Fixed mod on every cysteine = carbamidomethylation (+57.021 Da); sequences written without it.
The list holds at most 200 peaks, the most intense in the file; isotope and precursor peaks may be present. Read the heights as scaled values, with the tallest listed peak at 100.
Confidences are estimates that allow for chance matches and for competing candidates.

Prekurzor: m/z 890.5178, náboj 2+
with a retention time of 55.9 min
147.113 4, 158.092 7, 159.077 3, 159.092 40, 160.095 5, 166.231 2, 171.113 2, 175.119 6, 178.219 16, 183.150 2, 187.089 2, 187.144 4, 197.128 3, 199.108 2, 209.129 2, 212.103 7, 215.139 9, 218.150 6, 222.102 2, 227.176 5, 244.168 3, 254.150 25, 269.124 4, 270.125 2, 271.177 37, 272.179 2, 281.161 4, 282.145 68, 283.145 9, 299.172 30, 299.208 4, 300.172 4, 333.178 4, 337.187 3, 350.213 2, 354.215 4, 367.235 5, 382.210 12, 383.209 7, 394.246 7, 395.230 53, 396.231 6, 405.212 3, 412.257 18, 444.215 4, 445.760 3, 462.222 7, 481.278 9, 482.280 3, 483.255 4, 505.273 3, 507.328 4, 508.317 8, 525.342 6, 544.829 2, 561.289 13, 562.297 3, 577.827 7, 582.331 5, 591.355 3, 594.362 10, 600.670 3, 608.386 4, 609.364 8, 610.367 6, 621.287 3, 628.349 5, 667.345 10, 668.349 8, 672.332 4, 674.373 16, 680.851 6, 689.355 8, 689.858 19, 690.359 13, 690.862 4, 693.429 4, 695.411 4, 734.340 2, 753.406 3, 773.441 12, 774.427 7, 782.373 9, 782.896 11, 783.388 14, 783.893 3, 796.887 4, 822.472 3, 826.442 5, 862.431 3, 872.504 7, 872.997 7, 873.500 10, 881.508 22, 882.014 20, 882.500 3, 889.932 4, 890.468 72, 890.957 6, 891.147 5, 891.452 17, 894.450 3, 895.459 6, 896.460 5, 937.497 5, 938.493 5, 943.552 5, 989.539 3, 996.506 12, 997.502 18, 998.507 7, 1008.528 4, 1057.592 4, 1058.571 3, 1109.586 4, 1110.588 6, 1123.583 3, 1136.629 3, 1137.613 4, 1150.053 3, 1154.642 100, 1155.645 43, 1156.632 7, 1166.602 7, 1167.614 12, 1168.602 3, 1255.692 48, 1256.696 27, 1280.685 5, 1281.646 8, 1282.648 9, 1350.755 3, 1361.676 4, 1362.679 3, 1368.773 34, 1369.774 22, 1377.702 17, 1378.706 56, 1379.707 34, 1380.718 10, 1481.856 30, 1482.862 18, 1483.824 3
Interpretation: no peptide assigned
Measured neutral mass: 1779.021 Da

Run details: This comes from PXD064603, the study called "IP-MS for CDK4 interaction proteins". Source organism: Homo sapiens. Sample details: strain: HEK-293T; material: cells; genotype: Flag-CDK4 overexpression; treatment: anti-Flag immunoprecipitation; time: 48 h after transfection; extract: Flag M2-agarose pull-down, SDS-PAGE. Cleavage enzyme: trypsin. Note that the data were acquired on Orbitrap Fusion Lumos with HCD fragmentation.